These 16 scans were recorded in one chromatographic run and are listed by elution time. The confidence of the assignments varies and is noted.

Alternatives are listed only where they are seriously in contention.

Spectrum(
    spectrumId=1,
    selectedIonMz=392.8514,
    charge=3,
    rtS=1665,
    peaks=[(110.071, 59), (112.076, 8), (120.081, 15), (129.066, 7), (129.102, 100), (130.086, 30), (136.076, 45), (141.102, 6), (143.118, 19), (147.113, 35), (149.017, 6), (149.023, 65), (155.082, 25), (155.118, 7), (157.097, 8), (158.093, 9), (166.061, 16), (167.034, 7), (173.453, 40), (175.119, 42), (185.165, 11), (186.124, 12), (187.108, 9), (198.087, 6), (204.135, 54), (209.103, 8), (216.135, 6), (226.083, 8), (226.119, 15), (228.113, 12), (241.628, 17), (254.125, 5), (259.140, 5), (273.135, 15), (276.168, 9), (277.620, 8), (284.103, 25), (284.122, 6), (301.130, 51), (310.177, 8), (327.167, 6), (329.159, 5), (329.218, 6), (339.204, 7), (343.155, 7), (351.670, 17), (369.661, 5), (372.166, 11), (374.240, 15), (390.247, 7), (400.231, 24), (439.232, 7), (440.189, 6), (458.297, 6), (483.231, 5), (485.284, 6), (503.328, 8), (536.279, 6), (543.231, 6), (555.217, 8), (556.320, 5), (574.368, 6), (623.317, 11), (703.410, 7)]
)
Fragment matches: 136.076: Y immonium, 158.093: y(1)-NH3, 175.119: y(1), 198.087: a(2), 226.083: b(2), 259.140: y(2)-NH3, 276.168: y(2), 277.620: b(5)^2+, 369.661: b(7)^2+, 439.232: y(3), 623.317: y(5)
Hits:
  (-17.03)-QNGRDPSYTR 98%

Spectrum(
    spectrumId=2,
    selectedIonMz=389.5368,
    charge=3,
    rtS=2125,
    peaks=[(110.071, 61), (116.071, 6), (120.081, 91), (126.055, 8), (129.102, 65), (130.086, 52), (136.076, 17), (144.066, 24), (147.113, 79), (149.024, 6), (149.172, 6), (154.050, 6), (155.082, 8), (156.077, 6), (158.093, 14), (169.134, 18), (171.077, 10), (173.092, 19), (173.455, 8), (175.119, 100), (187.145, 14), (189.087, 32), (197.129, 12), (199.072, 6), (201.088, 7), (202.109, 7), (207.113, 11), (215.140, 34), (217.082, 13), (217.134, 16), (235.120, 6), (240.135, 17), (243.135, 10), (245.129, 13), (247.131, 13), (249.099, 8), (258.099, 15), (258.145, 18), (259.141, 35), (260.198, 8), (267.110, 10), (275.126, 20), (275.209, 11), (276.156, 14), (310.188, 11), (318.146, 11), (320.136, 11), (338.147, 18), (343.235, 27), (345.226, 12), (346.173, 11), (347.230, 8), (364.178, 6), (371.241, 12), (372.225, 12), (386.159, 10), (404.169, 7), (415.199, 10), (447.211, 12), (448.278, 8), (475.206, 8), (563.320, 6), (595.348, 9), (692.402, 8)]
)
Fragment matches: 110.071: H immonium, 120.081: F immonium, 129.102: y(1)-H2O, 130.086: y(1)-NH3, 147.113: y(1), 173.092: a(2), 201.088: b(2), 260.198: y(2), 320.136: b(3)-H2O, 338.147: b(3), 347.230: y(3), 386.159: internal EHH-H2O, 404.169: internal EHH, 447.211: a(4), 448.278: y(4), 475.206: b(4), 595.348: y(5), 692.402: y(6)
Hits:
  AEHHPFTSIK 99%

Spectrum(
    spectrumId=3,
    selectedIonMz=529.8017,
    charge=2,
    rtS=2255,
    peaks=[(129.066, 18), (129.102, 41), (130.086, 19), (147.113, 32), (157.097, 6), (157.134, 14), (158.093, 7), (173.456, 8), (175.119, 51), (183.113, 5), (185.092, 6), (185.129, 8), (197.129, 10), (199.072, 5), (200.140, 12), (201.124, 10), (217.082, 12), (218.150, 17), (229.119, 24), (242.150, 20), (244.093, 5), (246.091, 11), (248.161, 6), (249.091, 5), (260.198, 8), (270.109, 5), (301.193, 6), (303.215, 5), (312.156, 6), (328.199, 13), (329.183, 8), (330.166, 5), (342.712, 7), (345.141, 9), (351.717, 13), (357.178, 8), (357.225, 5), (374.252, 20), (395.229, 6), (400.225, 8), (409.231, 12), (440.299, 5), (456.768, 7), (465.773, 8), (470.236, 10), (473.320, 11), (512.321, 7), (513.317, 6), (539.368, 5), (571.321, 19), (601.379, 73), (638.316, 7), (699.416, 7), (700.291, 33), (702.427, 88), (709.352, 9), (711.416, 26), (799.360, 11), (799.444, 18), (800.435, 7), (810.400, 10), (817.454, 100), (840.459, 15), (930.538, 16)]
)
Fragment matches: 129.066: b(2), 129.102: internal GV-CO, 157.097: internal GV, 157.134: internal AL-CO, 158.093: y(1)-NH3, 175.119: y(1), 185.129: internal AL, 199.072: internal DT-H2O, 200.140: internal AK, 201.124: internal LD-CO, 217.082: internal DT, 229.119: internal LD, 242.150: b(3), 301.193: y(6)^2+, 303.215: y(2), 312.156: internal LDT-H2O, 329.183: a(4), 330.166: internal LDT, 342.712: y(7)-H2O^2+, 345.141: internal DTAG, 351.717: y(7)^2+, 357.178: b(4), 357.225: y(3)-NH3, 374.252: y(3), 400.225: y(8)-H2O^2+, 409.231: y(8)^2+, 456.768: y(9)-H2O^2+, 465.773: y(9)^2+, 473.320: y(4), 513.317: y(5)-NH3, 601.379: y(6), 702.427: y(7), 799.444: y(8)-H2O, 817.454: y(8), 930.538: y(9)
Hits:
  GALDTAGVAKR 99%

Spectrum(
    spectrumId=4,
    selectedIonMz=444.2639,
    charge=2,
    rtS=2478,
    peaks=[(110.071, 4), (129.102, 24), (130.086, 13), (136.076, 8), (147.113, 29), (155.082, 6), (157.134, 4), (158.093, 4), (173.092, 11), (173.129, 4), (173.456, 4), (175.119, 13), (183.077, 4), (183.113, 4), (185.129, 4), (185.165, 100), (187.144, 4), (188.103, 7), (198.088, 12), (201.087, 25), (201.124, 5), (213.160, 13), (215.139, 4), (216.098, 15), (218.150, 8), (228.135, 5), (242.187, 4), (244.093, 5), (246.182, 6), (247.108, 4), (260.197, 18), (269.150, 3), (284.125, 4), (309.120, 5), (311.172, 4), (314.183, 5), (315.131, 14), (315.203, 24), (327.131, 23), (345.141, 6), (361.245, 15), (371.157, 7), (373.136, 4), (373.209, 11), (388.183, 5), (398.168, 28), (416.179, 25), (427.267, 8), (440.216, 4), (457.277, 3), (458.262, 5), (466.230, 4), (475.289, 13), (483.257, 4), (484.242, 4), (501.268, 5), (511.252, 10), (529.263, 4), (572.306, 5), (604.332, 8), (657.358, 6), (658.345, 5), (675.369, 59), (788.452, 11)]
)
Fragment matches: 129.102: y(1)-H2O, 130.086: y(1)-NH3, 147.113: y(1), 157.134: internal IA-CO, 173.092: internal AE-CO, 183.077: internal AE-H2O, 185.129: internal IA, 185.165: a(2), 187.144: internal TL-CO, 188.103: internal NT-CO, 198.088: internal NT-H2O, 201.087: internal AE, 213.160: b(2), 215.139: internal TL, 216.098: internal NT, 242.187: y(2)-H2O, 244.093: internal EN, 260.197: y(2), 315.131: internal AEN, 327.131: internal ENT-H2O, 345.141: internal ENT, 361.245: y(3), 416.179: internal AENT, 457.277: y(4)-H2O, 458.262: y(4)-NH3, 475.289: y(4), 604.332: y(5), 657.358: y(6)-H2O, 658.345: y(6)-NH3, 675.369: y(6), 788.452: y(7)
Hits:
  VIAENTLK 99%

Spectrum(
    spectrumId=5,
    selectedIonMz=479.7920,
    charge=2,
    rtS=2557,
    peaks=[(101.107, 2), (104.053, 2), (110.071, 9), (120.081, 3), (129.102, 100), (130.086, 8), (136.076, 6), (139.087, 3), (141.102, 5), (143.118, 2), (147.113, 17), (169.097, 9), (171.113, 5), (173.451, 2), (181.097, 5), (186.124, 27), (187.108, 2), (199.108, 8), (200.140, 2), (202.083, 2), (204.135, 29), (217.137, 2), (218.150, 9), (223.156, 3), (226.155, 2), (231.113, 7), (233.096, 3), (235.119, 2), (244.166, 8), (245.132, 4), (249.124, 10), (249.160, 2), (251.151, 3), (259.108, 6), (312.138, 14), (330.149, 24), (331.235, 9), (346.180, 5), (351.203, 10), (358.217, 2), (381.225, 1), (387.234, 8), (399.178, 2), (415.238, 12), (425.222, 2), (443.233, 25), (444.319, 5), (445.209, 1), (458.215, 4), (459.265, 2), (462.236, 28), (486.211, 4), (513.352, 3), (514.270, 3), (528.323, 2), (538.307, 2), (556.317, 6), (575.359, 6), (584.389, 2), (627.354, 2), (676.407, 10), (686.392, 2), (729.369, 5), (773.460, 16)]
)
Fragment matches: 101.107: K immonium, 104.053: M immonium, 129.102: y(1)-H2O, 130.086: y(1)-NH3, 147.113: y(1), 169.097: b(2)-NH3, 186.124: b(2), 200.140: y(2)-H2O, 218.150: y(2), 312.138: internal PTM-H2O, 330.149: internal PTM, 331.235: y(3), 346.180: internal TMI, 358.217: internal MII, 387.234: y(7)^2+, 443.233: internal PTMI, 444.319: y(4), 459.265: internal TMII, 556.317: internal PTMII, 575.359: y(5), 627.354: internal PTMIIA, 676.407: y(6), 773.460: y(7)
Hits:
  GKPTMIIAK 99%

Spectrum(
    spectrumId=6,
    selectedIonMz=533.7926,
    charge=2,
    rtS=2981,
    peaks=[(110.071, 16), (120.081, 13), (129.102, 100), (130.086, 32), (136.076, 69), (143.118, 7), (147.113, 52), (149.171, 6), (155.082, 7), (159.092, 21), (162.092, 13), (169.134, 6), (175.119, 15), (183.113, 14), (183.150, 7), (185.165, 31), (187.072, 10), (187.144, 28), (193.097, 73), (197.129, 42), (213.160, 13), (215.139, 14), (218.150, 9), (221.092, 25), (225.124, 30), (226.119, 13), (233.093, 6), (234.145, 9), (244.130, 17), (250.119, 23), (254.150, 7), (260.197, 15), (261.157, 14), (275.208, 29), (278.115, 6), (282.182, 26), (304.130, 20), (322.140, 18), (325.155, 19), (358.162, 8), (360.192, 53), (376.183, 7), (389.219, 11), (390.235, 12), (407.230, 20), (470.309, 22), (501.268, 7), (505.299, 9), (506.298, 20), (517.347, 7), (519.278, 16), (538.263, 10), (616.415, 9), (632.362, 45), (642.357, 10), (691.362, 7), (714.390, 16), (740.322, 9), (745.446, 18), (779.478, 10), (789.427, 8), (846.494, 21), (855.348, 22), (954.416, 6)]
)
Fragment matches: 129.102: y(1)-H2O, 130.086: y(1)-NH3, 136.076: Y immonium, 147.113: y(1), 193.097: a(2), 221.092: b(2), 275.208: y(2), 304.130: b(3)-H2O, 322.140: b(3), 358.162: internal LED, 390.235: y(3), 501.268: y(4)-H2O, 519.278: y(4), 632.362: y(5), 745.446: y(6), 846.494: y(7)
Hits:
  GYTILEDKK 99%

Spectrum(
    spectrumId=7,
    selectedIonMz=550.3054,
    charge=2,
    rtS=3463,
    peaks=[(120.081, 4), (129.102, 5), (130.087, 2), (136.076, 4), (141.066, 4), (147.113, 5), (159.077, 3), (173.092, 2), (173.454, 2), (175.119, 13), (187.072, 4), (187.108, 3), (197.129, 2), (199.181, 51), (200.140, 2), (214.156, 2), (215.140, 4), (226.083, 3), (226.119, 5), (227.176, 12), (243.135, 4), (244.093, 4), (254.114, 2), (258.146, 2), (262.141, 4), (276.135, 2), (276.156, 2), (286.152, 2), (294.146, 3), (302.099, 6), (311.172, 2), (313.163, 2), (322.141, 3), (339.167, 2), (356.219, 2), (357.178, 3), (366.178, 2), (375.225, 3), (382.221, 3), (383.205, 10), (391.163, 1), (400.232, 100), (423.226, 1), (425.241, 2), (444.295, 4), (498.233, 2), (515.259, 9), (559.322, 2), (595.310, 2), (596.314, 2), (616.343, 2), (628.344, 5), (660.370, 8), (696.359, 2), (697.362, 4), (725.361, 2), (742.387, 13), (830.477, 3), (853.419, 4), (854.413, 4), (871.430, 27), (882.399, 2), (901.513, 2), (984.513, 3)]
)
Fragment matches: 129.102: y(1)-H2O, 130.087: y(1)-NH3, 147.113: y(1), 187.108: y(2)-NH3, 214.156: a(2), 616.343: y(6)
Hits:
  QIELIQNGGK 50%
  IEGRTAVPEK 5%
  none of these 45%
The fragments do not clearly separate these candidates.
Probably mixed in: EAAGITDGLVR, charge 2, m/z 551.30; its peaks: 175.119: y(1), 444.295: y(4), 559.322: y(5), 660.370: y(6), 830.477: y(8), 901.513: y(9)

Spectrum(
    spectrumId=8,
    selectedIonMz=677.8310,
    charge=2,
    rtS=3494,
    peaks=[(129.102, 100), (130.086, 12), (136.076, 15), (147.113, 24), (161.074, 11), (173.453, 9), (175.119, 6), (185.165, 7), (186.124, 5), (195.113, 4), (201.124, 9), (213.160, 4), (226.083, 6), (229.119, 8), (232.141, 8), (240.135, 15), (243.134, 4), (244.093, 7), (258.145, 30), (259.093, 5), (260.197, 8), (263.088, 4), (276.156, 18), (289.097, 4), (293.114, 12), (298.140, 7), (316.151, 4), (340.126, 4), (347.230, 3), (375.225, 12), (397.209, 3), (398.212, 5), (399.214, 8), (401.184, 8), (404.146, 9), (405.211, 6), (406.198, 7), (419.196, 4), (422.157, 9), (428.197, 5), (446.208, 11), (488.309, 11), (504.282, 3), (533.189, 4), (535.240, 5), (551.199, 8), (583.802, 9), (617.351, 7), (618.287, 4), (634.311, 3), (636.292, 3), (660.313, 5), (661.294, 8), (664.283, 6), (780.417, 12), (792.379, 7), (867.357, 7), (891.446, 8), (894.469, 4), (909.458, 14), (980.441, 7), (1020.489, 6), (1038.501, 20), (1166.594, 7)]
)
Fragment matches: 129.102: y(1)-H2O, 130.086: y(1)-NH3, 136.076: Y immonium, 147.113: y(1), 161.074: a(2), 185.165: internal LV-CO, 201.124: internal VE-CO, 213.160: internal LV, 229.119: internal VE, 243.134: internal EL, 258.145: y(2)-H2O, 259.093: internal EE, 276.156: y(2), 293.114: internal EY, 375.225: y(3), 404.146: internal EEY-H2O, 406.198: internal YEL, 422.157: internal EEY, 428.197: b(4)-H2O, 446.208: b(4), 488.309: y(4), 535.240: internal EYEL, 551.199: internal EEYE, 583.802: y(9)^2+, 617.351: y(5), 780.417: y(6), 867.357: b(7), 891.446: y(7)-H2O, 909.458: y(7), 980.441: b(8), 1020.489: y(8)-H2O, 1038.501: y(8), 1166.594: y(9)
Hits:
  GMKEEYELVEK 99%

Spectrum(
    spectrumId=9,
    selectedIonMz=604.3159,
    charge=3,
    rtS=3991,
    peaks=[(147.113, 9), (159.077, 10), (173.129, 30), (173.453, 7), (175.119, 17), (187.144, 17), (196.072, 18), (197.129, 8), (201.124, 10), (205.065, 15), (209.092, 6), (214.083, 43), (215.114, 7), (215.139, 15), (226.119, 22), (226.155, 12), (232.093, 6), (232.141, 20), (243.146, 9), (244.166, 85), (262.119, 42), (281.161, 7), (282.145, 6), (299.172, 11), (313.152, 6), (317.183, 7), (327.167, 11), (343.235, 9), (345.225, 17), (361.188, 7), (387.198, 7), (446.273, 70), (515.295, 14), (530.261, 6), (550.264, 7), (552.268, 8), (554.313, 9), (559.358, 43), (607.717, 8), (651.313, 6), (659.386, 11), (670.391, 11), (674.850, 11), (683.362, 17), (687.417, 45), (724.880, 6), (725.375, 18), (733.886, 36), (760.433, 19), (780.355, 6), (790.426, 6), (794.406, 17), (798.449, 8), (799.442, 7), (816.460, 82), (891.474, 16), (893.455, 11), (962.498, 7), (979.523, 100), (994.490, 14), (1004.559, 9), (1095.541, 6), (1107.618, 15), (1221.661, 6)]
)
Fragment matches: 159.077: internal TG, 173.129: internal SL-CO, 175.119: y(1), 187.144: internal LT-CO, 197.129: internal LT-H2O, 201.124: internal SL, 214.083: b(3)-H2O, 215.114: y(2)-NH3, 215.139: internal LT, 232.093: b(3), 232.141: y(2), 243.146: internal NK, 327.167: b(4)-H2O, 345.225: y(3), 387.198: internal GSNK, 446.273: y(4), 554.313: y(9)^2+, 559.358: y(5), 670.391: y(6)-NH3, 674.850: y(12)-NH3^2+, 683.362: y(12)^2+, 687.417: y(6), 724.880: y(13)-H2O^2+, 725.375: y(13)-NH3^2+, 733.886: y(13)^2+, 790.426: y(14)^2+, 798.449: y(7)-H2O, 816.460: y(7), 962.498: y(8)-NH3, 979.523: y(8), 1107.618: y(9), 1221.661: y(10)
Hits:
  GSSLTGSNKYEQITLGR 99%

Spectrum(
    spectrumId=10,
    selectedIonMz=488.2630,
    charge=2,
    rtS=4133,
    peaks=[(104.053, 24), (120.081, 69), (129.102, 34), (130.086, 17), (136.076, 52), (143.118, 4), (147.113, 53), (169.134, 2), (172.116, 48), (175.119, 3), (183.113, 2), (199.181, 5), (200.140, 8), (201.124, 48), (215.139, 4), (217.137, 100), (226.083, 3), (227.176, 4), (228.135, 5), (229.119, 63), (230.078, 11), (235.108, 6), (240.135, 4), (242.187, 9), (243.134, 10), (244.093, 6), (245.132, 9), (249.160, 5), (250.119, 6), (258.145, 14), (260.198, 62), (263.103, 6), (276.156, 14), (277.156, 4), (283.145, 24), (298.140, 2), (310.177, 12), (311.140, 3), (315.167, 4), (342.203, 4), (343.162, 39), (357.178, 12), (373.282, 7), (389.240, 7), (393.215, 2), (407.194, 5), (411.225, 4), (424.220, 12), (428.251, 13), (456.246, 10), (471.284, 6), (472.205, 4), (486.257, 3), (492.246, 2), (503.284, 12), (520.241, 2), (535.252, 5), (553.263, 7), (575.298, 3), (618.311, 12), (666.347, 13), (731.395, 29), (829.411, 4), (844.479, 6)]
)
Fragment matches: 104.053: M immonium, 129.102: y(1)-H2O, 130.086: y(1)-NH3, 147.113: y(1), 217.137: a(2), 245.132: b(2), 258.145: y(2)-H2O, 276.156: y(2), 342.203: internal ILD, 343.162: internal LDN, 357.178: internal NIE, 389.240: y(3), 456.246: internal ILDN, 472.205: internal DNIE, 486.257: y(4)-NH3, 503.284: y(4), 618.311: y(5), 731.395: y(6), 829.411: b(7), 844.479: y(7)
Hits:
  MILDNIEK 99%

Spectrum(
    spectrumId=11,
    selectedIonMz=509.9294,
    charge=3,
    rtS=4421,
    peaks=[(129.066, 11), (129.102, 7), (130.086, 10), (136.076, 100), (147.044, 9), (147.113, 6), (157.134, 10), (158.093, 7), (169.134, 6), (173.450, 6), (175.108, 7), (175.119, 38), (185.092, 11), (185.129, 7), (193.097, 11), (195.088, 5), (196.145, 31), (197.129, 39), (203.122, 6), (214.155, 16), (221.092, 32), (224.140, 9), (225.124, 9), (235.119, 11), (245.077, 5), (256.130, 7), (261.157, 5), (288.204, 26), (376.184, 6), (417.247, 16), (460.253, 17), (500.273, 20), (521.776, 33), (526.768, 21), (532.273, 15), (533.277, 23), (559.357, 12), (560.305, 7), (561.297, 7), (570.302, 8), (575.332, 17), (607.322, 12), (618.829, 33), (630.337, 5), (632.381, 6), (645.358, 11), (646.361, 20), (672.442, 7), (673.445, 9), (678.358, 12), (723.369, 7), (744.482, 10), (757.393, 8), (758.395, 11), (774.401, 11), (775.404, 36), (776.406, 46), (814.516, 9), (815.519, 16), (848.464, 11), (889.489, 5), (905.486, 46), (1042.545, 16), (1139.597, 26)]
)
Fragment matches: 129.066: internal GA, 136.076: Y immonium, 157.134: internal LA-CO, 158.093: y(1)-NH3, 175.119: y(1), 185.129: internal LA, 193.097: a(2), 195.088: internal HG, 221.092: b(2), 235.119: internal PH, 460.253: y(4), 521.776: y(10)^2+, 561.297: y(11)-H2O^2+, 570.302: y(11)^2+, 607.322: y(5), 618.829: y(12)^2+, 678.358: y(6), 848.464: y(8), 905.486: y(9), 1042.545: y(10), 1139.597: y(11)
Hits:
  YGAPPHGGLAFGIDR 99%

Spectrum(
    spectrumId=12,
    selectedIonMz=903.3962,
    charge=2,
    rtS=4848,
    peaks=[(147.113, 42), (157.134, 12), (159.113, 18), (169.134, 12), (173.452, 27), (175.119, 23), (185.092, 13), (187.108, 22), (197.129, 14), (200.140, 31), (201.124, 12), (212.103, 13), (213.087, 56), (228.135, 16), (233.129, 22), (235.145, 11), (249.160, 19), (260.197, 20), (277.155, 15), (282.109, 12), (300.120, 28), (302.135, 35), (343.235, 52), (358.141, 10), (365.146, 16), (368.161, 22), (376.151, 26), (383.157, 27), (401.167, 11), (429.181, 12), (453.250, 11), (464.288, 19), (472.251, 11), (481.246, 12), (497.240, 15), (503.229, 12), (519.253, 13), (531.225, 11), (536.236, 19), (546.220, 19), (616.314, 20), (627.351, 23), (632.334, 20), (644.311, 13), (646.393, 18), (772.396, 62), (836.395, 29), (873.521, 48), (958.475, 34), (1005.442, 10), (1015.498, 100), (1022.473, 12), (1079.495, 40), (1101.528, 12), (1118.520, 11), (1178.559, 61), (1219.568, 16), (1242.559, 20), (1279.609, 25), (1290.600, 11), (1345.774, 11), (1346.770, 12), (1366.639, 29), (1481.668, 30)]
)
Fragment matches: 175.119: y(1), 233.129: a(2), 358.141: b(3)-H2O, 376.151: b(3), 503.229: y(8)-NH3^2+, 519.253: y(4), 546.220: b(5)-H2O, 632.334: y(5), 772.396: y(7)-CH4SO, 836.395: y(7), 958.475: y(8)-CH4SO, 1005.442: y(8)-NH3, 1015.498: y(9)-CH4SO, 1022.473: y(8), 1079.495: y(9), 1178.559: y(10)-CH4SO, 1242.559: y(10), 1279.609: y(11)-CH4SO, 1366.639: y(12)-CH4SO, 1481.668: y(13)-CH4SO
Hits:
  YPDSTYGWGM(+15.99)LNTER 99%

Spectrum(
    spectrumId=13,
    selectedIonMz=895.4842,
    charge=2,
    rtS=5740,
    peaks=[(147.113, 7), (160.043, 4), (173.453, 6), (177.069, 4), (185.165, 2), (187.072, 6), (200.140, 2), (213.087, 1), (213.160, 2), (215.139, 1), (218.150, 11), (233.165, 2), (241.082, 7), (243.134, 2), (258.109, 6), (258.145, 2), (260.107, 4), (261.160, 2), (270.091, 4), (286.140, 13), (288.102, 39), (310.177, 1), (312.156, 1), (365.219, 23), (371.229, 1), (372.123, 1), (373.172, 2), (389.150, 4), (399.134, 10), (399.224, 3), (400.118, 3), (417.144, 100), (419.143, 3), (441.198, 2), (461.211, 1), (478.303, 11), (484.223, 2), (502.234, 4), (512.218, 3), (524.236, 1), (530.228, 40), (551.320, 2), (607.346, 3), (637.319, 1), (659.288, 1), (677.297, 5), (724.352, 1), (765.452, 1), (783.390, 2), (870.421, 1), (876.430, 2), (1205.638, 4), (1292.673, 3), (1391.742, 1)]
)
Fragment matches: 147.113: y(1), 187.072: b(2), 258.145: a(3), 286.140: b(3), 310.177: y(2), 371.229: a(4), 399.224: b(4), 551.320: y(4), 765.452: y(6), 1205.638: y(10), 1292.673: y(11), 1391.742: y(12)
Hits:
  GEVIVSPDVETLQIYK 90%

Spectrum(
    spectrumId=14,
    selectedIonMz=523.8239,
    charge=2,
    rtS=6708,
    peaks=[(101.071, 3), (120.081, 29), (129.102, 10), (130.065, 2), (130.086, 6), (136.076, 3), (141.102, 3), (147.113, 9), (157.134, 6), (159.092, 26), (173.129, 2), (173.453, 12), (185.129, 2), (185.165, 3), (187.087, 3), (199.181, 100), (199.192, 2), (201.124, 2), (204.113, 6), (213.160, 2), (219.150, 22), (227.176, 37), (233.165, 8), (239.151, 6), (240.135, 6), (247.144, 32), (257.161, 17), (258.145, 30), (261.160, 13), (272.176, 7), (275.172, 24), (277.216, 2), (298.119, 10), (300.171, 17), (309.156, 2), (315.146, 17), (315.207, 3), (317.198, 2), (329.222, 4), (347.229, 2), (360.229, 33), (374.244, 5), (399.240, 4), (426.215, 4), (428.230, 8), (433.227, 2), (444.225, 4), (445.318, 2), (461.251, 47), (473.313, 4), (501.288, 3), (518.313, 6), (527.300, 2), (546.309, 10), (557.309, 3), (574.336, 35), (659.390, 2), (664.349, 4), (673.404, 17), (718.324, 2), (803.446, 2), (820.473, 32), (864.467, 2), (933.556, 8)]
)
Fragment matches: 101.071: Q immonium, 120.081: F immonium, 129.102: y(1)-H2O, 130.086: y(1)-NH3, 147.113: y(1), 159.092: W immonium, 185.165: internal VL-CO, 199.181: a(2), 213.160: internal VL, 219.150: internal FV-CO, 227.176: b(2), 233.165: internal LF-CO, 247.144: internal FV, 257.161: y(2)-H2O, 258.145: y(2)-NH3, 261.160: internal LF, 272.176: internal LW-CO, 275.172: y(2), 300.171: internal LW, 315.146: internal WQ, 360.229: internal LFV, 374.244: b(3), 399.240: internal VLW, 428.230: internal LWQ, 444.225: y(3)-NH3, 445.318: a(4), 461.251: y(3), 473.313: b(4), 527.300: internal VLWQ, 546.309: internal FVLW, 557.309: y(4)-NH3, 574.336: y(4), 673.404: y(5), 803.446: y(6)-NH3, 820.473: y(6), 933.556: y(7)
Hits:
  ILFVLWQK 99%

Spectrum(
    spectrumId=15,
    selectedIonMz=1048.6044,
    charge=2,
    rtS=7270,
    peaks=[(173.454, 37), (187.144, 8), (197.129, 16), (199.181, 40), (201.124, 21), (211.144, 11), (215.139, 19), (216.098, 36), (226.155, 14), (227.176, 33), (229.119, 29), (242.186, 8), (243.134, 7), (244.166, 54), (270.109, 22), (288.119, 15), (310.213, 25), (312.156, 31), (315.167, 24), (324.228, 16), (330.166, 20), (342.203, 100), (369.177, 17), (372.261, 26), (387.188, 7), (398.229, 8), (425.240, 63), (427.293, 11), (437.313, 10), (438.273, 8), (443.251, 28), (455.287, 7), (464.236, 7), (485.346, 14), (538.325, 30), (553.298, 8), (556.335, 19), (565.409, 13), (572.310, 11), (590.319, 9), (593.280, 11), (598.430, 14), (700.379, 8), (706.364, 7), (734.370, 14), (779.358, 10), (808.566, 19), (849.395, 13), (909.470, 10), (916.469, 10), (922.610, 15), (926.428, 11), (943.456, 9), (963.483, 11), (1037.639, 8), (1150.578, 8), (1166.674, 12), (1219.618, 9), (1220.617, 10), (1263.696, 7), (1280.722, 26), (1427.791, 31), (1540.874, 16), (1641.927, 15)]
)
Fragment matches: 187.144: internal LT-CO, 197.129: internal LT-H2O, 199.181: a(2), 201.124: internal LD-CO, 211.144: internal PL, 215.139: internal LT, 226.155: y(2)-H2O, 227.176: b(2), 229.119: internal LD, 242.186: internal LK, 244.166: y(2), 312.156: internal DLT-H2O, 324.228: internal PLL, 330.166: internal DLT, 342.203: b(3), 372.261: y(3), 427.293: a(4), 437.313: internal PLLL, 438.273: internal NPLL, 443.251: internal LDLT, 455.287: b(4), 485.346: y(4), 538.325: b(5)-H2O, 556.335: b(5), 565.409: internal PLLLK, 598.430: y(5), 808.566: y(7), 922.610: y(8), 1037.639: y(9), 1166.674: y(10), 1263.696: y(11)-NH3, 1280.722: y(11), 1427.791: y(12), 1540.874: y(13), 1641.927: y(14)
Hits:
  ILDLTLFNEDNPLLLKPK 99%
Probably mixed in: DATVLEVTDGC(+57.02)LLIETSEK, charge 2, m/z 1047.02; its peaks: 288.119: b(3), 387.188: b(4), 464.236: y(4), 593.280: y(5), 706.364: y(6)

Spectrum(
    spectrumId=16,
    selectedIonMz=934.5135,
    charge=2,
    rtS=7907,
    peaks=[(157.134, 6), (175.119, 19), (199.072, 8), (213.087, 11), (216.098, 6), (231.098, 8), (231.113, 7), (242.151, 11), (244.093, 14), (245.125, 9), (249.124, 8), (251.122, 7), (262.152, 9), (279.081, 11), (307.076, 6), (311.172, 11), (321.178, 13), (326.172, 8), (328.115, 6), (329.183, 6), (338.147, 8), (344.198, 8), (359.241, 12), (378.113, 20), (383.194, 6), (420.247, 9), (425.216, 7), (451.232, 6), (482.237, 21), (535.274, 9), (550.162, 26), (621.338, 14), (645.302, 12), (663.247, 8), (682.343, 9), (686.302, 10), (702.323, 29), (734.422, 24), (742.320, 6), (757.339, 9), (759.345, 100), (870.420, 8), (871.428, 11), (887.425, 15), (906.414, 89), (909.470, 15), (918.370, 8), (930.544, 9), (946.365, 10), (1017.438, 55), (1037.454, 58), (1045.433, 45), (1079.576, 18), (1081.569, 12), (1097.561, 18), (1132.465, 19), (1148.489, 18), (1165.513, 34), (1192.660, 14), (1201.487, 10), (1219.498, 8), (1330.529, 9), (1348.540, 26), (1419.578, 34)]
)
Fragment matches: 231.113: b(2)-H2O, 249.124: b(2), 321.178: y(3), 344.198: b(3)-H2O, 420.247: y(4), 535.274: y(5), 682.343: y(6), 909.470: y(9), 1079.576: y(11), 1192.660: y(12)
Hits:
  FTINTVLGLGGLFDVSSK 90%

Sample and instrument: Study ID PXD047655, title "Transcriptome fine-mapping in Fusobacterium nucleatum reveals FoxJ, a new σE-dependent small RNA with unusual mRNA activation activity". The specimen is from Fusobacterium nucleatum subsp. nucleatum ATCC 23726. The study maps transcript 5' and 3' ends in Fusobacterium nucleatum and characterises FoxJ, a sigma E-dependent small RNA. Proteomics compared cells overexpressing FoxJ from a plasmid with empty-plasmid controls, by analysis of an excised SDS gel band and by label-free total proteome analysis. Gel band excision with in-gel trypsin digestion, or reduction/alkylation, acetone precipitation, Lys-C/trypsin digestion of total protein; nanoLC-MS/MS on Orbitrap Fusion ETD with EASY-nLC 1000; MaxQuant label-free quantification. Sample details: strain: ATCC 23726; material: cells; genome: NZ_CP028109.1. Digestion enzyme: trypsin. Fragmentation by HCD; spectra measured on Orbitrap Fusion.